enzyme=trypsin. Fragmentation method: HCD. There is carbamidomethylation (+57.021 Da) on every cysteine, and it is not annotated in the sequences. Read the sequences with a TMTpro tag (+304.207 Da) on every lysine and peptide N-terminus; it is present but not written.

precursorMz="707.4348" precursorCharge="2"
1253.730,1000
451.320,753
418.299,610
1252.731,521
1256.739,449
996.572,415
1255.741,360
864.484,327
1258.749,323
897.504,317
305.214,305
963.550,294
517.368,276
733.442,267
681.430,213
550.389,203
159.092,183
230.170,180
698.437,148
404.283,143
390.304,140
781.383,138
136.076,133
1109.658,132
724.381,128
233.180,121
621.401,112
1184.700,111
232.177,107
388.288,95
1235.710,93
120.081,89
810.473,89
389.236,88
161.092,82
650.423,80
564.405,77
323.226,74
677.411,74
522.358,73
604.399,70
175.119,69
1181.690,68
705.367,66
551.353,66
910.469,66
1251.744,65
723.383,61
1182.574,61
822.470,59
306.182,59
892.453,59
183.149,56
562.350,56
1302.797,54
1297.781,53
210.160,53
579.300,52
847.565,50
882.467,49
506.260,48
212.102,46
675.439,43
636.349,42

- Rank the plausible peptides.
  LVSEMVK (confident)

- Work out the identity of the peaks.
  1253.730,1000 ?
451.320,753 y1
418.299,610 b1
1252.731,521 ?
1256.739,449 ?
996.572,415 y6
1255.741,360 ?
864.484,327 b5
1258.749,323 ?
897.504,317 y5
305.214,305 whole tag
963.550,294 b6
517.368,276 b2
733.442,267 b4
681.430,213 y3
550.389,203 y2
159.092,183 ?
230.170,180 ?
698.437,148 parent-H2O++
404.283,143 ?
390.304,140 a1
781.383,138 ?
136.076,133 ?
1109.658,132 ?
724.381,128 ?
233.180,121 ?
621.401,112 ?
1184.700,111 ?
232.177,107 ?
388.288,95 ?
1235.710,93 ?
120.081,89 ?
810.473,89 y4
389.236,88 ?
161.092,82 ?
650.423,80 ?
564.405,77 ?
323.226,74 ?
677.411,74 ?
522.358,73 ?
604.399,70 b3
175.119,69 ?
1181.690,68 ?
705.367,66 ?
551.353,66 ?
910.469,66 ?
1251.744,65 ?
723.383,61 ?
1182.574,61 ?
822.470,59 ?
306.182,59 ?
892.453,59 ?
183.149,56 ?
562.350,56 ?
1302.797,54 ?
1297.781,53 ?
210.160,53 ?
579.300,52 ?
847.565,50 ?
882.467,49 ?
506.260,48 ?
212.102,46 ?
675.439,43 ?
636.349,42 ?

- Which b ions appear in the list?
  b1, b2, b3, b4, b5 and b6.